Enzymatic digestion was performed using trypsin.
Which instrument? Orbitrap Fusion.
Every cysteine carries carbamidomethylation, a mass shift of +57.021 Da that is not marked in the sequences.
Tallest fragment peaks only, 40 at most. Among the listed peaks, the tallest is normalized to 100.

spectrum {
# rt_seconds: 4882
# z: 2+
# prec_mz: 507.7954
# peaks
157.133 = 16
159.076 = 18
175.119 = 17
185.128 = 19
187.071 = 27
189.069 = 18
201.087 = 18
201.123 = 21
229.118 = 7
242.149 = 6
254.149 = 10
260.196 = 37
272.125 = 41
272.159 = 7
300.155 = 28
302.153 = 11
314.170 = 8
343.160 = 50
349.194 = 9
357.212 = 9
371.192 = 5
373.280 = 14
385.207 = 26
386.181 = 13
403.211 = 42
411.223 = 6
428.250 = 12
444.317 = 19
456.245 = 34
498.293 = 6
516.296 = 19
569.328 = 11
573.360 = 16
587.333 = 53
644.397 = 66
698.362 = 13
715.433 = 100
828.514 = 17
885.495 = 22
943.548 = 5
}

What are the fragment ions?
715.433 -> y7; 644.397 -> y6; 343.160 -> int(AAEA); 272.125 -> int(AAE); 260.196 -> y2; 300.155 -> b3; 187.071 -> b2; 385.207 -> int(IAAE); 201.123 -> int(DI-CO); 444.317 -> y4; 185.128 -> int(IA); 201.087 -> int(AE); 159.076 -> a2; 828.514 -> y8; 157.133 -> int(IA-CO); 573.360 -> y5; 373.280 -> y3; 314.170 -> int(EAI); 229.118 -> int(DI); 272.159 -> a3; 943.548 -> y9; 371.192 -> b4

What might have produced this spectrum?
#1 ADIAAEAILK | 0.99